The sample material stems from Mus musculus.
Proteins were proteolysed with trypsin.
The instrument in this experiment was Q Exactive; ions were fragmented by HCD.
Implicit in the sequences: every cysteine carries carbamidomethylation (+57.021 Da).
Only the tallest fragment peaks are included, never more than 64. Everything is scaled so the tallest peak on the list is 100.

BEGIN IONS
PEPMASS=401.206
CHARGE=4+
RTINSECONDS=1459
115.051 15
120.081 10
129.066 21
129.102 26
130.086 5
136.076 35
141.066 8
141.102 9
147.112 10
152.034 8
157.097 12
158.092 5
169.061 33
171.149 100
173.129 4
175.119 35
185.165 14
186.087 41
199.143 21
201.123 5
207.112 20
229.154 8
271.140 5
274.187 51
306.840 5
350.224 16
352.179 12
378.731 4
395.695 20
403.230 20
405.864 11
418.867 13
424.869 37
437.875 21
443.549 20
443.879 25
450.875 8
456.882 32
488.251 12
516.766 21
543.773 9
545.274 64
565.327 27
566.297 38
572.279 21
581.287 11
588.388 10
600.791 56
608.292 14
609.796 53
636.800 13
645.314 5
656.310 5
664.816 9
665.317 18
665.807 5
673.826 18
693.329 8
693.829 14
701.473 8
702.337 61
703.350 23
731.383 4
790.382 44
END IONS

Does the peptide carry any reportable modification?
The answer is yes: a diglycine remnant of ubiquitin on K7.

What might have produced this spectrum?
VVGQEGK(+114.04)SHYEVR (high)

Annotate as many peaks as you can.
y1 +R (175.119) | y2 +V (274.187) | y3 +E (403.230) | y4 +Y (566.297) | y5 +H (703.350) | y5^2+ (352.179) | y6 +S (790.382) | y6^2+ (395.695) | y7^2+ +K(+114.04) (516.766) | y8^2+ +G (545.274) | y9^2+ +E (609.796) | y10^2+ +Q (673.826) | y11^2+ +G (702.337) | b2 +VV (199.143) | b11^2+ (664.816) | b11^3+ (443.549) | y1-17 (158.092) | y9-18^2+ (600.791) | y10-17^2+ (665.317) | y11-18^2+ (693.329) | y11-17^2+ (693.829) | b11-17^2+ (656.310) | a2 (171.149) | internal VG-28 (129.102) | internal VG (157.097) | internal GQ (186.087) | imm(Y) (136.076)

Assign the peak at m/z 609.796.
m/z 609.796 is identified as y9^2+, representing the last 9 residues (EGKSHYEVR), charge 2+.

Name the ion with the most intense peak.
The peak at m/z 171.149 comes from a2, that is, the first 2 residues (VV), charge 1+, minus CO.

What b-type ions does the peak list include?
b2 and b11.

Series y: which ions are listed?
y1, y2, y3, y4, y5, y6, y7, y8, y9, y10 and y11.